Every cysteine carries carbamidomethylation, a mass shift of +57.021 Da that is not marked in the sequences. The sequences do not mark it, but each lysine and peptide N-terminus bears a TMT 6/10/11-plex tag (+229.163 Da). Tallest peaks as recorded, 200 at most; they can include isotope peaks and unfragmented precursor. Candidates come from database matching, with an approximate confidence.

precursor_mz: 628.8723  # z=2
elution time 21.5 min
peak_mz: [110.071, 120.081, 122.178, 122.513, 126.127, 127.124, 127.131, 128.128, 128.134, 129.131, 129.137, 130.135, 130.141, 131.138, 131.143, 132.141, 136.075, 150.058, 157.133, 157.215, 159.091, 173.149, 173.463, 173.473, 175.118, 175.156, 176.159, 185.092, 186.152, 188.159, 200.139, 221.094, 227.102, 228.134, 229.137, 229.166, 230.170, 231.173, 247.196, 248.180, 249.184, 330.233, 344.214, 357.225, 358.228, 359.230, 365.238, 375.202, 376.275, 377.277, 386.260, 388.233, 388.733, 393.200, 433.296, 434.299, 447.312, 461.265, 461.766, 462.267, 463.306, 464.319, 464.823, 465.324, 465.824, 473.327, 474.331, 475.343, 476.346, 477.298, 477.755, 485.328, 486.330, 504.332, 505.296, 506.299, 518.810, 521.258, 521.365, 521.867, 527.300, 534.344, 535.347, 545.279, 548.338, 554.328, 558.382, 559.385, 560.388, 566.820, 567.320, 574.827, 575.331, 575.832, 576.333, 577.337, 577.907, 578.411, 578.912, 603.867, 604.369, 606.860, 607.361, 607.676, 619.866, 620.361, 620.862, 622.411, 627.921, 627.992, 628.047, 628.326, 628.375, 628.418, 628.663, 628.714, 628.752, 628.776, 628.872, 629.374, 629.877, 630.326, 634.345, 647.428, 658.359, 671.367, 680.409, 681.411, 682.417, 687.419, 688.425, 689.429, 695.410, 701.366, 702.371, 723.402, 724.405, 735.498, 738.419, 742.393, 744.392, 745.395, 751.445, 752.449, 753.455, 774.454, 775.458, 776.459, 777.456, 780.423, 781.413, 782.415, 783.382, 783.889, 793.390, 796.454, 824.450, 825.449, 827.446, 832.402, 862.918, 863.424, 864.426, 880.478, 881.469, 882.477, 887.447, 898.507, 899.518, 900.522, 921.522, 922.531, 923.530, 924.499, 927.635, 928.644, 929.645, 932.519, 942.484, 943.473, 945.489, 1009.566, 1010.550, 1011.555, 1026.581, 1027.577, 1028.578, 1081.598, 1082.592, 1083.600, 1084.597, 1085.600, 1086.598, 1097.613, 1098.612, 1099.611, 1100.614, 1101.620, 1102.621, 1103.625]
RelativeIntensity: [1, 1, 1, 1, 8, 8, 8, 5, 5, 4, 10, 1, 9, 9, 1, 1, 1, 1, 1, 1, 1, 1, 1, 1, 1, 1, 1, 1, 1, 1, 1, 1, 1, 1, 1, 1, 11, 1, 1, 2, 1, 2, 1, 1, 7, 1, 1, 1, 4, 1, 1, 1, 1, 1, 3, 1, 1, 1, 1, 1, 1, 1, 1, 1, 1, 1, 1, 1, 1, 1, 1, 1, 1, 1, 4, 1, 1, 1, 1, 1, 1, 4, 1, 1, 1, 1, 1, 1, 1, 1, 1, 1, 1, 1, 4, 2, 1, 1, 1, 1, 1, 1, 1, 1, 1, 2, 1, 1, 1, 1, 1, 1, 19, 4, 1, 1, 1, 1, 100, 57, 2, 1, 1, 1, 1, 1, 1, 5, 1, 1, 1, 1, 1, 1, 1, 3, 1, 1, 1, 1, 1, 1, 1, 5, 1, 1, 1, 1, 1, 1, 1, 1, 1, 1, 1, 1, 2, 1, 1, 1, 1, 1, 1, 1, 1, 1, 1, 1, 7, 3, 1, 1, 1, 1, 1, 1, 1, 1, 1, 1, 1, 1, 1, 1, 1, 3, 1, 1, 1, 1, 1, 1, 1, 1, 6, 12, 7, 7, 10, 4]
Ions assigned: 376.275 y1 +K; 433.296 y2 +G; 534.344 y3 +T; 681.411 y4 +F; 752.449 y5 +A; 899.518 y6 +F; 358.228 b1 +Q; 505.296 b2 +F; 576.333 b3 +A; 723.402 b4 +F; 824.450 b5 +T; 881.469 b6 +G; 330.233 a1; 477.298 a2; 548.338 a3; 695.410 a4; 796.454 a5; 619.866 precursor-18^2; 620.361 precursor-17^2; 628.872 precursor^2; 120.081 imm. F; 230.170 cleaved tag; 126.127 reporter ion; 127.124 reporter ion; 127.131 reporter ion; 128.128 reporter ion; 128.134 reporter ion; 129.131 reporter ion; 129.137 reporter ion; 130.135 reporter ion; 130.141 reporter ion; 131.138 reporter ion; 131.143 reporter ion; 132.141 reporter ion 13C; 231.173 cleaved tag 13C; 359.230 b1 13C; 377.277 y1 13C; 434.299 y2 13C; 506.299 b2 13C; 535.347 y3 13C; 577.337 b3 13C; 620.862 precursor-17^2 13C; 629.374 precursor^2 13C; 629.877 precursor^2 13C2; 682.417 y4 13C; 724.405 b4 13C; 753.455 y5 13C; 825.449 b5 13C; 882.477 b6 13C; 900.522 y6 13C
Best candidate: QFAFTGK, 0.99
PTMs: only the fixed ones | Mass error: -2.4 ppm | Backbone bonds with an ion: 6 of 6 | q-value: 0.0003 | From protein: Large ribosomal subunit protein mL67 (CTHT_0022730, G0S4G5) | Location: 106-112 | Taxon: Chaetomium thermophilum | Measured neutral mass: 1255.730 Da | Residues the ladder does not order: none

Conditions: Species sampled: Thermochaetoides thermophila. Digested with trypsin. Spectra from Q Exactive Plus, fragmentation method HCD.